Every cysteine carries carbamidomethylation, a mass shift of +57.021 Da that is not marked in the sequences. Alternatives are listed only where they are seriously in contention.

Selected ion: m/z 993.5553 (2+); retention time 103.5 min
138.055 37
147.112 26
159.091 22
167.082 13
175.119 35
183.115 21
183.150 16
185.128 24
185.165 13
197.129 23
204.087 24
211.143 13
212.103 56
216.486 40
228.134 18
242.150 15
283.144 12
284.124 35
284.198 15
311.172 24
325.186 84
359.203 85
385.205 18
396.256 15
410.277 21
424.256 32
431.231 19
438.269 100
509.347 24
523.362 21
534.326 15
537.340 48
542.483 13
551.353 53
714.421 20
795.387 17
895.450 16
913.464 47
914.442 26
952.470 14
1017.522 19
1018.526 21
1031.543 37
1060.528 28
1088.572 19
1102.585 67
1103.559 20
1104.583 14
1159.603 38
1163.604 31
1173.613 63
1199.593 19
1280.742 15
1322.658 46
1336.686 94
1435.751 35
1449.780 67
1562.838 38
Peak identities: 175.119: y1, 359.203: y3, 1017.522: y10, 1088.572: y11, 1159.603: y12, 1322.658: y13, 1435.751: y14, 325.186: b3, 438.269: b4, 551.353: b5, 913.464: y9-NH3, 534.326: b5-NH3, 410.277: a4, 523.362: a5, 1018.526: y10 iso1
Possible sequences:
* [Formyl]-APKLLIYAASSLQSGVPSR 70%
* APK[Formyl]LLIYAASSLQSGVPSR 20%
Localization is not certain.
Measured neutral mass: 1985.096 Da

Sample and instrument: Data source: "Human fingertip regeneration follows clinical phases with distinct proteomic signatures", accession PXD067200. Biological source: Homo sapiens. Digest: trypsin. Instrument of acquisition: Q Exactive HF.